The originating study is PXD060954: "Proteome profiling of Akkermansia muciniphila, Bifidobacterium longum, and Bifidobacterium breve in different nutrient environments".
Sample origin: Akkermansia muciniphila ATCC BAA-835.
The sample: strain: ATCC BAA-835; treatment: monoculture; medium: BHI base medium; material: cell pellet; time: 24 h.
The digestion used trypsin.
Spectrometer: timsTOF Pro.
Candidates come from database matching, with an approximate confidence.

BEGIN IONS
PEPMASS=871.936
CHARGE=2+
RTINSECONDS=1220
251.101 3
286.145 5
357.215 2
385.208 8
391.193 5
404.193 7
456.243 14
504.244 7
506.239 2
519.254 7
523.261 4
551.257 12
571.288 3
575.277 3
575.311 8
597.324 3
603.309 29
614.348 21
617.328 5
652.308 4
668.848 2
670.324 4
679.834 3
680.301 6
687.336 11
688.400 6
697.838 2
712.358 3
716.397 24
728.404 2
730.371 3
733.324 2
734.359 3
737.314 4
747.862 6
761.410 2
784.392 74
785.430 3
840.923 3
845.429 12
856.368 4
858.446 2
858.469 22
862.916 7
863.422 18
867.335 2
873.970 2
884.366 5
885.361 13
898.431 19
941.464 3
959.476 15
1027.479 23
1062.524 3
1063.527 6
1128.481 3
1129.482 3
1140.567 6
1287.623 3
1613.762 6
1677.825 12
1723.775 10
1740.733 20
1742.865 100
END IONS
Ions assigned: y3 391.193, y5 519.254, y7 687.336, y8 784.392, y9 898.431, y10 1027.479, y11 1140.567, y12 1287.623, y13++ 679.834, b3 286.145, b4 385.208, b5 456.243, b6 603.309, b7 716.397, b8 845.429, b9 959.476, y7-NH3 670.324, b9-H2O 941.464, a7 688.400, parent-NH3++ 863.422, parent 1742.865, FIEN internal 504.244
Sequence: GDLVAFIENPPAGASER (almost certain, 99%)
Mods: none | Cleavages seen: 10 of 16 | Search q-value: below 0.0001 | Source protein: Histidine--tRNA ligase (Amuc_1397, B2UKU8) | Protein positions: 214-230 | Taxon: Akkermansia muciniphila | Precursor neutral mass: 1741.857 Da | Order taken from the database: G1-L3, P11-A12, G13-A14, S15-R17
Likely interfering peptide: AGFQFEGM(+15.99)PFPEQLK/2 at m/z 871.42, with b4 404.193, b5 551.257, y5 614.348, b6 680.301, y6 761.410, y7 858.469, y9 1062.524, b10 1128.481, y13 1613.762